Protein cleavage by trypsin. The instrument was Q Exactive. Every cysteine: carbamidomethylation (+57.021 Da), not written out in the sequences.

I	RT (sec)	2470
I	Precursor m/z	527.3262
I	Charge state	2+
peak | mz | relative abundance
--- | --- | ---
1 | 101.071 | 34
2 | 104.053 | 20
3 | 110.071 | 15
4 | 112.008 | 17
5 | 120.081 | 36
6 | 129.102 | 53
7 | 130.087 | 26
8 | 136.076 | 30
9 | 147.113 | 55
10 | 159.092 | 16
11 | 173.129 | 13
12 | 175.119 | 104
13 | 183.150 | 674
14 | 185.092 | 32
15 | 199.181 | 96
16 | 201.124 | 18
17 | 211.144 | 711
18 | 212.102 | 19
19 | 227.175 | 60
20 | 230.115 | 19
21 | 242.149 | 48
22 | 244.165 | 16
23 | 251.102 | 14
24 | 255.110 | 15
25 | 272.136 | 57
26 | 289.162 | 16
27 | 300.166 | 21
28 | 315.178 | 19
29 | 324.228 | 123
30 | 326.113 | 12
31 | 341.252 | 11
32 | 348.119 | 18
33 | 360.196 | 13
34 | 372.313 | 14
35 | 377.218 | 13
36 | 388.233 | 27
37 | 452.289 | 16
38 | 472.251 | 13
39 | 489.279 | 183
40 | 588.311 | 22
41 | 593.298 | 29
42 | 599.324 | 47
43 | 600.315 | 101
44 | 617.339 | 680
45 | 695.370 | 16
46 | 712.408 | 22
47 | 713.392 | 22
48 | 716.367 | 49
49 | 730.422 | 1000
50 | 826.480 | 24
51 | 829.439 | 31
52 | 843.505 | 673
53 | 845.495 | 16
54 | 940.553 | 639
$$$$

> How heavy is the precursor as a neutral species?
1052.638 Da, calculated as (m/z − 1.00728) × 2.

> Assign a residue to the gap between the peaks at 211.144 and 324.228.
The gap amounts to 113.084; the matching residue is leucine or isoleucine (L/I) at residue mass 113.084.

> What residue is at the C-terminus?
Arginine, R.

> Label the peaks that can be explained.
mz,ion
175.119,y1 +R
289.162,y2 +N
388.233,y3 +V
489.279,y4 +T
617.339,y5 +Q
730.422,y6 +I
843.505,y7 +L
940.553,y8 +P
211.144,b2 +IP
324.228,b3 +L
272.136,y2-NH3
472.251,y4-NH3
599.324,y5-H2O
600.315,y5-NH3
300.166,y5-H2O++
712.408,y6-H2O
713.392,y6-NH3
826.480,y7-NH3
183.150,a2
173.129,TV-CO internal
199.181,LI-CO internal
201.124,TV internal
212.102,QT-H2O internal
227.175,LI internal
230.115,QT internal
242.149,IQ internal
452.289,PLIQ internal
101.071,imm Q

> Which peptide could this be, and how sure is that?
1. IPLIQTVNR (confidence 99%)

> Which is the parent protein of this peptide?
Protein HflC (TPE_2039, S6A158, Treponema pedis), residues 76 to 84.

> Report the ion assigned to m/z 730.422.
That's y6 at m/z 730.422, in other words the last 6 residues (IQTVNR), charge 1+.

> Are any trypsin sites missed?
No missed sites.